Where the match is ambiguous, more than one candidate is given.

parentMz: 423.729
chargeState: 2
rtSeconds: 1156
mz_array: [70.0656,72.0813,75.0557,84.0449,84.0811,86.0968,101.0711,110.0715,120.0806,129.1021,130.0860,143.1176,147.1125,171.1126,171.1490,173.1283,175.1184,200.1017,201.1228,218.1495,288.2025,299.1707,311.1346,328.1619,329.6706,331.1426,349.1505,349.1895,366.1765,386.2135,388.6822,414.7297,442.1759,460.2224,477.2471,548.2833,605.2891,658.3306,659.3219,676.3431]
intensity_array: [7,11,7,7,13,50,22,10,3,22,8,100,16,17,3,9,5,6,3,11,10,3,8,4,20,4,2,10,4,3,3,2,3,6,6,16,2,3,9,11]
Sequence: GIQAQMAK, 0.99
Monoisotopic mass: 845.4429 Da
Backbone bonds with an ion: 6 of 7
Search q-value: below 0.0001
Interpreted peaks:
| m/z | ion |
|---|---|
| 147.1125 | y1 |
| 218.1495 | y2 |
| 349.1895 | y3 |
| 477.2471 | y4 |
| 548.2833 | y5 |
| 676.3431 | y6 |
| 171.1126 | b2 |
| 299.1707 | b3 |
| 129.1021 | y1-H2O |
| 130.0860 | y1-NH3 |
| 201.1228 | y2-NH3 |
| 460.2224 | y4-NH3 |
| 659.3219 | y6-NH3 |
| 143.1176 | a2 |
| 200.1017 | internal QA |
| 328.1619 | internal QAQ |
| 331.1426 | internal AQM |
| 84.0449 | Q-NH3 immonium |
| 84.0811 | K-NH3 immonium |
| 86.0968 | L/I immonium |
| 101.0711 | Q immonium |

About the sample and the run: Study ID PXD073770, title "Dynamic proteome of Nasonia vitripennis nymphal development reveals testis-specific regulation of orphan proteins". Biological source: Nasonia vitripennis. Protein cleavage by trypsin. Spectra from Q Exactive HF.